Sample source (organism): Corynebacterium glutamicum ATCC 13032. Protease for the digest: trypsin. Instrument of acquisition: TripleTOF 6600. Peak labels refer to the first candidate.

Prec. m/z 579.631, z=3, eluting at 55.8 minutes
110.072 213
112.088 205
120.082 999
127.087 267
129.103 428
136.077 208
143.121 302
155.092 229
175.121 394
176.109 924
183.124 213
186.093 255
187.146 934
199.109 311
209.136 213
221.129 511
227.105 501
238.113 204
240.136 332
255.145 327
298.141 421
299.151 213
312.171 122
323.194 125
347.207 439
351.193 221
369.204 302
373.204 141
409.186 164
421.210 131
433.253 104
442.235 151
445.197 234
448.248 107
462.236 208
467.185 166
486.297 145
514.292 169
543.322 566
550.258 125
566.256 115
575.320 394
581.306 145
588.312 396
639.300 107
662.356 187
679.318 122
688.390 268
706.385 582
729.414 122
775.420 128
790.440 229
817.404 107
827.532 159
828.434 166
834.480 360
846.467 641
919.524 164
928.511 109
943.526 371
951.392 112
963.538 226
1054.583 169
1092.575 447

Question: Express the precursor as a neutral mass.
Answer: 1735.871 Da, found by subtracting 1.00728 from the m/z and multiplying the difference by 3.

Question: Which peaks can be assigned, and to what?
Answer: {"112.088": "imm(R-NH3)", "120.082": "imm(F)", "136.077": "imm(Y)", "175.121": "y1", "221.129": "a2", "255.145": "y2-NH3", "298.141": "PEA internal", "486.297": "y4", "543.322": "y5", "688.390": "y6-H2O", "706.385": "y6", "834.480": "y7", "963.538": "y8", "1092.575": "y9"}

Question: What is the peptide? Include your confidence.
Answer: FTPEAVEEKYGLTPR (99%)

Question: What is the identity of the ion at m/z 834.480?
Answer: Assignment for m/z 834.480: y7, i.e. the last 7 residues (KYGLTPR), charge 1+.

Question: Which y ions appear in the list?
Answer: y1, y4, y5, y6, y7, y8 and y9.

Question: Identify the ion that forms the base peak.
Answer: The identity of the m/z 120.082 peak is imm(F): the immonium ion of phenylalanine.

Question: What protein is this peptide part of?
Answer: DNA polymerase I (polA, Q8NQS1), residues 182 to 196.